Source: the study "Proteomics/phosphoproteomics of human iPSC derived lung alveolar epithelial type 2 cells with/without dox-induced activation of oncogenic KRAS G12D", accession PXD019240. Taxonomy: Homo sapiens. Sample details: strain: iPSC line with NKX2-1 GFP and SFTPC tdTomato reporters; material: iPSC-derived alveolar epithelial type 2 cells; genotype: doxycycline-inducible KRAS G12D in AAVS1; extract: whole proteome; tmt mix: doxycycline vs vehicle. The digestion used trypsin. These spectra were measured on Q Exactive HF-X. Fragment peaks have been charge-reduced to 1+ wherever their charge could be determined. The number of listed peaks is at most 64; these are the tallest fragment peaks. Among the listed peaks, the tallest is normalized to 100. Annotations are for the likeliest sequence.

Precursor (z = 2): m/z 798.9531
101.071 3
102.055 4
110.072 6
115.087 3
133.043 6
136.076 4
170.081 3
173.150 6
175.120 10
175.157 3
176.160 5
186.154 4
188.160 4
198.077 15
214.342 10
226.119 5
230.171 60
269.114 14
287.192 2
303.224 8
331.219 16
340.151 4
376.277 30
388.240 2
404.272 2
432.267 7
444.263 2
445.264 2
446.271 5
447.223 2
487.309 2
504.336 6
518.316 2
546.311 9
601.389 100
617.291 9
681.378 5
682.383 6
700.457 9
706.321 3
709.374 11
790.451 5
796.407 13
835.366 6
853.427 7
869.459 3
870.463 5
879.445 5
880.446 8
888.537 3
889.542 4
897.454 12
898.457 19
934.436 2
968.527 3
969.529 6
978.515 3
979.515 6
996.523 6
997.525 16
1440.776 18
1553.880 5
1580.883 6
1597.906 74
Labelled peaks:
y3+	601.389
cleaved tag	230.171
y1+	376.277
b1+	331.219
b5+	796.407
b6+	897.454
b4+	709.374
y4+	700.457
b3+	546.311
a1+	303.224
b2+	432.267
y2+	504.336
b7+	996.523
b6-H2O+	879.445
a4+	681.378
Y immonium	136.076
Q immonium	101.071
b7-H2O+	978.515
a6+	869.459
y6+	888.537
a7+	968.527
a3+	518.316
a2+	404.272
y2-NH3+	487.309
Possible identities:
1. (tmt)-TTNYSTVPQK(tmt) [0.99]
PTMs: a TMT 6/10/11-plex tag on the N-terminus and a TMT 6/10/11-plex tag on K10 | Elemental formula: C65[13C]8H119N15[15N]2O22 | Precursor error: -0.5 ppm | Explained intensity: 50% | Source protein: Zinc finger CCCH domain-containing protein 14 (ZC3H14, Q6PJT7) | Position in protein: 369-378 | Organism: Homo sapiens | Order not fixed by the main ion series: none